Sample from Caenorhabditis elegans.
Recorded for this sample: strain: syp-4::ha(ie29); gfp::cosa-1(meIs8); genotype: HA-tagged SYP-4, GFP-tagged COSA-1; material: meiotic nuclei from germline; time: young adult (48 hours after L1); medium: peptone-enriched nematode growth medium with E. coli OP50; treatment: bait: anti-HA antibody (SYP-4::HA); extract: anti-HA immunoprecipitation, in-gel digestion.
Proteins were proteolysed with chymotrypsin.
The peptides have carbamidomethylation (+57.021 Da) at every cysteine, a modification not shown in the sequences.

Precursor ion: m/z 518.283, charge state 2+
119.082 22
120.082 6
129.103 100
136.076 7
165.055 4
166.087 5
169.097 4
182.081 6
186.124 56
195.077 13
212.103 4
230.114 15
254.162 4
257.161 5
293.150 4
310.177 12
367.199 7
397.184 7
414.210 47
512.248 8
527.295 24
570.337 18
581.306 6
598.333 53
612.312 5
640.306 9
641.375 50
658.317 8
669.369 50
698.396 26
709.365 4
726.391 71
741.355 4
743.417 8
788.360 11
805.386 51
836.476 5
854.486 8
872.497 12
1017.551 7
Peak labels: b8+ 726.39; int(GK) 186.12; b6+ 598.33; b7+ 669.37; a7+ 641.38; b4+ 414.21; a8+ 698.40; b5+ 527.30; a6+ 570.34; y2+ 310.18; b9+ 854.49; immonium Y 136.08; y3+ 367.20; b4-NH3+ 397.18; b6-NH3+ 581.31; y1+ 182.08; int(AGK) 257.16; b9-H2O+ 836.48; b8-NH3+ 709.37; y2-NH3+ 293.15
Plausible peptides:
1. RAADLAAGKY: 99%
Modifications: none
Intensity explained: 61%
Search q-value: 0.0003
From protein: Multifunctional fusion protein (alh-6, G5EC31)
Taxon: Caenorhabditis elegans
Observed mass: 1034.551 Da
Order taken from the database: R1-D4